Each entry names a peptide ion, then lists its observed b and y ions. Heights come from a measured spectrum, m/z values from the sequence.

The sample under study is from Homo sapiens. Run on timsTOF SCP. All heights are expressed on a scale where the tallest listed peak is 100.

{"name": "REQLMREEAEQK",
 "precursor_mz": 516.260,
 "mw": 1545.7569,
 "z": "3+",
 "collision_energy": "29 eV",
 "peaks": [[275.171,36,"y(2)"],[286.151,21,"b(2)"],[404.214,33,"y(3)"],[407.721,33,"b(6)++"],[414.210,32,"b(3)"],[445.222,17,"y(7)++"],[472.243,39,"b(7)++"],[475.251,26,"y(4)"],[527.294,50,"b(4)"],[536.764,46,"b(8)++"],[572.282,75,"b(9)++"],[604.294,15,"y(5)"],[631.314,34,"y(10)++"],[636.804,100,"b(10)++"],[658.334,28,"b(5)"],[700.833,66,"b(11)++"],[733.336,20,"y(6)"],[1020.478,18,"y(8)"],[1261.620,9,"y(10)"]]}

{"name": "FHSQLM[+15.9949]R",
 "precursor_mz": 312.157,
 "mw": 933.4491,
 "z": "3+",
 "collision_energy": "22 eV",
 "peaks": [[285.135,67,"b(2)"],[322.154,72,"y(2)"],[372.167,100,"b(3)"],[435.238,49,"y(3)"],[650.329,62,"y(5)"]]}

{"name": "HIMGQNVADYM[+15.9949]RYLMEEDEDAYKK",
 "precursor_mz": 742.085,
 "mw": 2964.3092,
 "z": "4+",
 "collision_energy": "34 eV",
 "peaks": [[251.150,33,"b(2)"],[341.160,78,"b(6)++"],[390.695,54,"b(7)++"],[439.212,51,"b(4)"],[509.308,29,"y(4)"],[567.271,100,"b(5)"],[624.335,6,"y(5)"],[681.314,74,"b(6)"],[753.378,31,"y(6)"],[780.382,54,"b(7)"],[798.358,65,"b(13)++"],[845.393,49,"y(13)++"],[868.405,83,"y(7)"],[920.421,74,"b(15)++"],[984.942,89,"b(16)++"],[1000.442,59,"y(15)++"],[1049.463,82,"b(17)++"],[1093.474,34,"y(17)++"],[1126.490,57,"y(9)"]]}

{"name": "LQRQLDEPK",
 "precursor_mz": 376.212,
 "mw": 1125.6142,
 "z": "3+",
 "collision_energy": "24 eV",
 "peaks": [[244.166,87,"y(2)"],[398.251,74,"b(3)"],[442.235,97,"b(7)++"],[443.243,75,"y(7)++"],[488.235,56,"y(4)"],[507.272,100,"y(8)++"],[526.310,88,"b(4)"],[601.319,77,"y(5)"],[754.421,71,"b(6)"],[885.479,82,"y(7)"]]}